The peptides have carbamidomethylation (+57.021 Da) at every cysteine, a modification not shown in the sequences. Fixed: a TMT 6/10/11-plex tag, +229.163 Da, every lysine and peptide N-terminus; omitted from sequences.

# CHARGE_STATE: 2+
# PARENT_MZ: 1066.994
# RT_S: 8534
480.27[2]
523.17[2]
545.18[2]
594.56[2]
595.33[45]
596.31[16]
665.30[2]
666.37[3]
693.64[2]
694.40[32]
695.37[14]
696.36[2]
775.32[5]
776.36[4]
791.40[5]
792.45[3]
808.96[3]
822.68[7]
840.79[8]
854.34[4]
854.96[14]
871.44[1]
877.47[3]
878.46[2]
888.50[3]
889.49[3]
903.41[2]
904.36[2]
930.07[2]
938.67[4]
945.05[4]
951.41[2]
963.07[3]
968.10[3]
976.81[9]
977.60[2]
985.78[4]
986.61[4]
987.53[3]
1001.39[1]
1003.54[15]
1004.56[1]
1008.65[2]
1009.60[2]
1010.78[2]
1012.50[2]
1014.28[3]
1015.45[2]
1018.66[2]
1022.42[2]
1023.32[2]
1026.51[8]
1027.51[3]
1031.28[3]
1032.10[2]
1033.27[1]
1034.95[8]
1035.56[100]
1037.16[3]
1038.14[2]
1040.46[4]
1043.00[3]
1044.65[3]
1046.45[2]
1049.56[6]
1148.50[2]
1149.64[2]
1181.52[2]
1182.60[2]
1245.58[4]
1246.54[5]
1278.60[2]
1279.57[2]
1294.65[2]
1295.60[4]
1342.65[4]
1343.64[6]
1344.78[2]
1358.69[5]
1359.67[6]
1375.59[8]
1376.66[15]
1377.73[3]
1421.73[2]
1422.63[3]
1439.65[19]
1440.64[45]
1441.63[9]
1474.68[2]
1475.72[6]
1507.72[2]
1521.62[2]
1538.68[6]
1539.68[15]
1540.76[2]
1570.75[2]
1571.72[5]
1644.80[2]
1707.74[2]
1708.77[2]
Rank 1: SYDVPPPPM(+15.99)EPDHPFY (confidence 90%) or SYDVPPPP(+15.99)MEPDHPFY (confidence 5%)
Too few site-determining ions to place the modification firmly.
Modifications: oxidation on M9
Calculated mass: 2131.9764 Da
Matched intensity: 29%
Backbone bonds with an ion: 8 of 15
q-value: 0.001
Protein's organism: Mus musculus
Termini: one end was not made by the enzyme
Stretches of unproven order: S1-D3, P7-M9, P11-D12, H13-F15
Matched peaks (first sequence): 545.18 (y4-H2O), 595.33 (b3), 596.31 (b3 isotope), 666.37 (a4), 694.40 (b4), 695.37 (b4 isotope), 775.32 (y6), 791.40 (b5), 792.45 (b5 isotope), 888.50 (b6), 904.36 (y7), 976.81 (b15++), 1245.58 (y10), 1342.65 (y11), 1358.69 (b10), 1439.65 (y12), 1538.68 (y13), 1570.75 (b12)

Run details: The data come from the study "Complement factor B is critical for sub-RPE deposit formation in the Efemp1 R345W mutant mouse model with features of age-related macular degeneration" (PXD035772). Source species: Mus musculus. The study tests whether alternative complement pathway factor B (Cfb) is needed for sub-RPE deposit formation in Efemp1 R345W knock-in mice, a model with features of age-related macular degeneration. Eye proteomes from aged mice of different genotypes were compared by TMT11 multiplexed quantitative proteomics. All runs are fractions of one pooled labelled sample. The digest was prepared with trypsin. Instrument = Orbitrap Fusion Lumos; fragmentation = CID. The fragment scans are low resolution (about ±0.5 m/z).